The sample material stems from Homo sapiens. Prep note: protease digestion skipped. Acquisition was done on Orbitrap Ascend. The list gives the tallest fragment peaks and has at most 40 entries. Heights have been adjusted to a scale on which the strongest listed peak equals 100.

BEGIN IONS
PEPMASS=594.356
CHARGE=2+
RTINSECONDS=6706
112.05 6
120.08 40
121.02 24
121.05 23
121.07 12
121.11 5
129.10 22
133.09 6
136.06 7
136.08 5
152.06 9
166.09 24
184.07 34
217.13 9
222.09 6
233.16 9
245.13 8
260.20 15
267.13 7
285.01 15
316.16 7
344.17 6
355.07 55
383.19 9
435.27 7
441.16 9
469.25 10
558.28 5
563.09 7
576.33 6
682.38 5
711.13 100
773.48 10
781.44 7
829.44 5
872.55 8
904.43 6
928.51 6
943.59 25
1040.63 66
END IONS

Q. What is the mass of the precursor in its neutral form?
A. 1186.697 Da, calculated as (m/z − 1.00728) × 2.

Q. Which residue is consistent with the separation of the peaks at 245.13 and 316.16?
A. Delta = 71.03; match: alanine (A) (residue mass 71.04).

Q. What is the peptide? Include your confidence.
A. FPAVDSVLVKL
Certainty: 0.99
Next best: -

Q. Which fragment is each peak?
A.
120.08	immonium F
217.13	a2
245.13	b2
260.20	y2
316.16	b3
383.19	int(PAVD)
773.48	y7
829.44	b8
872.55	y8
928.51	b9
943.59	y9
1040.63	y10

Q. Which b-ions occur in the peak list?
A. b2, b3, b8 and b9.

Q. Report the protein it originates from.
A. E3 ubiquitin-protein ligase HECTD3 (HECTD3, Q5T447), residues 638 to 648.